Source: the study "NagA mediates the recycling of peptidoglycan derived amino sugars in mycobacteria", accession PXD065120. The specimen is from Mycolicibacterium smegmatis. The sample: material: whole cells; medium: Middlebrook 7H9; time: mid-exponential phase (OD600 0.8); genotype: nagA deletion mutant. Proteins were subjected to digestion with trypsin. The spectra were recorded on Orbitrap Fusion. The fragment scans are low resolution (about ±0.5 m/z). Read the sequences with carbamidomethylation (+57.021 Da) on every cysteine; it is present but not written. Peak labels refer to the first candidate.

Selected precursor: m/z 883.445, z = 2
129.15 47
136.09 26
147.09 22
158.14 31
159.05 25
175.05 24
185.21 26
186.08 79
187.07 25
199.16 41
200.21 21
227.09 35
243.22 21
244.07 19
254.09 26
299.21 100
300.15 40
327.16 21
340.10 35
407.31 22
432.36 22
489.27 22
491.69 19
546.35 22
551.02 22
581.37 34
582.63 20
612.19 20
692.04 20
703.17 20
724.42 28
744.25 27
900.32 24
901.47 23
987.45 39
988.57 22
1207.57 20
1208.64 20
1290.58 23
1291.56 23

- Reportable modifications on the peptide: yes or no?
  Yes; oxidation on M5.

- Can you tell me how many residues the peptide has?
  16 amino acid residues.

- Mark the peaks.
  b3 (299.21), b2 (186.08), y1-H2O (129.15), y9 (987.45), y5 (581.37), a2 (158.14), y6 (744.25), immonium Y (136.09), y8 (900.32), y1 (147.09), y9 13C (988.57), y3 (407.31), y2-NH3 (243.22), y11 (1207.57)

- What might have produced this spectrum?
  - NALIM[Oxidation]GYSGVYSSFLK (prob. 99%)

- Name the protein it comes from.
  4-hydroxy-2-oxovalerate aldolase 2 (bphI-2, A0R4S6), residues 284 to 299.

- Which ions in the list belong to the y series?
  y1, y3, y5, y6, y8, y9 and y11.

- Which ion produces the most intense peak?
  Ion b3 is the peak at m/z 299.21: the first 3 residues (NAL), charge 1+.